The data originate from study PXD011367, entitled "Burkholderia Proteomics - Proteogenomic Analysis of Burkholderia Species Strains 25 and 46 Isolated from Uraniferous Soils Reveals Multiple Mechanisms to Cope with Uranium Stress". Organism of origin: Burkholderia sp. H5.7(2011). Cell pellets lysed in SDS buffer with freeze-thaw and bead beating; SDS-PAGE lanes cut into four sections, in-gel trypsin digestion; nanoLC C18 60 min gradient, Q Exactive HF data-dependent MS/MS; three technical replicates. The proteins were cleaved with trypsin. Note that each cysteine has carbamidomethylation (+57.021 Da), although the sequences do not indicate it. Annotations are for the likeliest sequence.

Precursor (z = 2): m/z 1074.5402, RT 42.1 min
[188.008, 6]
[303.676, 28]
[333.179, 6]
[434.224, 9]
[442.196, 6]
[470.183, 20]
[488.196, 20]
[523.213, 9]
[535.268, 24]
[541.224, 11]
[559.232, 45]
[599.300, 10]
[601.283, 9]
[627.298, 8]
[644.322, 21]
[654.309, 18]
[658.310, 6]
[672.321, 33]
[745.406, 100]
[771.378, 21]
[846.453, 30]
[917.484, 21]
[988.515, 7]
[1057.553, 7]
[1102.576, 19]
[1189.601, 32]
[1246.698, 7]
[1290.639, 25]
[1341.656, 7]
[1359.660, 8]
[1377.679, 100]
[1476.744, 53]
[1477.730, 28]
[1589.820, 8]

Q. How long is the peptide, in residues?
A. The peptide has 22 residues.

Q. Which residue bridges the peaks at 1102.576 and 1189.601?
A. Gap 87.025: serine (S), residue mass 87.032.

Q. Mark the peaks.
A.
- 333.179: y3 +ADK
- 434.224: y4 +T
- 535.268: y5 +T
- 745.406: y7 +PL
- 846.453: y8 +T
- 917.484: y9 +A
- 988.515: y10 +A
- 1102.576: y11 +N
- 1189.601: y12 +S
- 1290.639: y13 +T
- 1377.679: y14 +S
- 1476.744: y15 +V
- 1589.820: y16 +I
- 559.232: b6
- 672.321: b7 +I
- 771.378: b8 +V
- 1359.660: y14-H2O
- 541.224: b6-H2O
- 654.309: b7-H2O
- 644.322: a7
- 599.300: internal-PLTTAD

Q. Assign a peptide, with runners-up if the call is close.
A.
#1 ADGSLDIVSTSNAATPLTTADK	0.99

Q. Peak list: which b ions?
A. b6, b7 and b8.

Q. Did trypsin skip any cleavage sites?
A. Missed cleavages: none.

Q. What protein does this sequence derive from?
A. Superoxide dismutase (sodB, A0AAE8NCK1, Burkholderia cepacia), residues 163 to 184; number of other genes with the same peptide: 3.

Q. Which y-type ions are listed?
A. y3, y4, y5, y7, y8, y9, y10, y11, y12, y13, y14, y15 and y16.